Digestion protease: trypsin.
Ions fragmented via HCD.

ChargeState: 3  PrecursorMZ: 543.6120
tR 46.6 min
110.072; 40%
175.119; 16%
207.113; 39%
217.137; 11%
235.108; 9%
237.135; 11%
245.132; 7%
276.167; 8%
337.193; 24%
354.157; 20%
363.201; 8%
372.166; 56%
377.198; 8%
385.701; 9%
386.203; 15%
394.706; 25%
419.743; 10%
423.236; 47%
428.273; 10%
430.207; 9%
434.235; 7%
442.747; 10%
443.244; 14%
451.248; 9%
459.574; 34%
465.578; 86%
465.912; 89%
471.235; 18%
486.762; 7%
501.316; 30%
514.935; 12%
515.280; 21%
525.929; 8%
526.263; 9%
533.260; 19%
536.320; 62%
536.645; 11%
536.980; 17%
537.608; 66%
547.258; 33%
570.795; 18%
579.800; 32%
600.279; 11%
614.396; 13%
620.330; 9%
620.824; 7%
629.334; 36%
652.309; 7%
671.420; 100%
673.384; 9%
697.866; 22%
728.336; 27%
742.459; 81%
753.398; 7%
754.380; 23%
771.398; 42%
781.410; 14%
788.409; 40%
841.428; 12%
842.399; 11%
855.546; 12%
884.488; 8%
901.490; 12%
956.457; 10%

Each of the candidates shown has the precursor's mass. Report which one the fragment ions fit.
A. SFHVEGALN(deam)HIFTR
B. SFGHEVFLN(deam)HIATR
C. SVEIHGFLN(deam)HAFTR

A

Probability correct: 0.99
Fragment annotation: 110.072 = imm. H; 175.119 = y1; 207.113 = a2; 235.108 = b2; 237.135 = int HV; 276.167 = y2; 337.193 = y5++; 354.157 = b3-H2O; 372.166 = b3; 385.701 = y6-H2O++; 394.706 = y6++; 423.236 = y3; 443.244 = a4; 451.248 = y7++; 465.578 = y12+++; 465.912 = y12+++ 13C; 471.235 = b4; 486.762 = y8++; 515.280 = y9++; 536.320 = y4; 537.608 = p-H2O+++; 547.258 = b10++; 570.795 = y10-H2O++; 579.800 = y10++; 600.279 = b5; 620.330 = y11-H2O++; 620.824 = y11-NH3++; 629.334 = y11++; 673.384 = y5; 697.866 = y12++; 728.336 = b7; 771.398 = y13++; 788.409 = y6; 841.428 = b8; 901.490 = y7; 956.457 = b9